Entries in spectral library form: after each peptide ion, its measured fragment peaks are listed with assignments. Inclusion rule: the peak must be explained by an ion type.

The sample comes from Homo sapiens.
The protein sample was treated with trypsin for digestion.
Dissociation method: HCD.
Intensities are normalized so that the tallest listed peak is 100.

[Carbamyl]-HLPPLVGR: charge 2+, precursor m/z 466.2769
[110.072, 56] [immonium H] [153.077, 60] [a1]
[175.119, 12] [y1] [181.072, 100] [b1]
[183.149, 6] [int(LP-CO)] [211.144, 11] [int(LP)]
[271.177, 6] [y5^2+] [294.156, 20] [b2]
[308.196, 8] [int(LPP)] [319.703, 7] [y6^2+]
[407.265, 7] [int(PPLV)] [444.298, 6] [y4]
[541.346, 32] [y5] [621.372, 8] [y6-NH3]
[638.398, 81] [y6] [751.484, 10] [y7]
Match confidence: 99%